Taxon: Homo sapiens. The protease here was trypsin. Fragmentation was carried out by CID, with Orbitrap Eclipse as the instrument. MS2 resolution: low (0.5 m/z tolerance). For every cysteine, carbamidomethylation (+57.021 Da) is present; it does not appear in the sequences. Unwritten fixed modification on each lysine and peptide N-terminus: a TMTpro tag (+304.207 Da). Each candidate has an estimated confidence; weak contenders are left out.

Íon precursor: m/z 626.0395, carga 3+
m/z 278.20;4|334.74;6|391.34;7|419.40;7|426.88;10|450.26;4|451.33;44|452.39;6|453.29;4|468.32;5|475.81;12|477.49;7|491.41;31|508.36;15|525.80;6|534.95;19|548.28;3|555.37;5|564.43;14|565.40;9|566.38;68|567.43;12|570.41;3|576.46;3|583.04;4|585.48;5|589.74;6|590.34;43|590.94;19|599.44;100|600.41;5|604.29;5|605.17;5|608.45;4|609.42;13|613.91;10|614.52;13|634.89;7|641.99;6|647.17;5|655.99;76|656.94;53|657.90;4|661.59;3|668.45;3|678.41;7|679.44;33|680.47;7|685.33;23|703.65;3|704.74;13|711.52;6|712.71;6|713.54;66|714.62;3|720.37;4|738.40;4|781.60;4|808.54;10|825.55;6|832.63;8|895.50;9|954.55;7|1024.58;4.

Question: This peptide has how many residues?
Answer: 11 residues.

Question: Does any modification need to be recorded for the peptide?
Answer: No reportable modification.

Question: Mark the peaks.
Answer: 278.20 is b2^2, 334.74 is b3^2, 426.88 is b5^2, 451.33 is y1, 452.39 is y1 M+1, 491.41 is b6^2, 534.95 is b7^2, 555.37 is b2, 566.38 is y2, 567.43 is y2 M+1, 590.34 is b8-18^2, 599.44 is b8^2, 655.99 is b9^2, 668.45 is b3, 679.44 is y3, 680.47 is y3 M+1, 713.54 is b10^2, 781.60 is b4, 808.54 is y4, 895.50 is y5, 1024.58 is y6

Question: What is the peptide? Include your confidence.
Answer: LHLLAESEIDK [secure, 99%]

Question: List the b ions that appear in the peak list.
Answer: b2, b3, b4, b5, b6, b7, b8, b9 and b10.

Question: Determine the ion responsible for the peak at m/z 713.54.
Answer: m/z 713.54 is labelled b10^2, which refers to the first 10 residues (LHLLAESEID), charge 2+.

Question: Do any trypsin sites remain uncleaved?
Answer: There are none.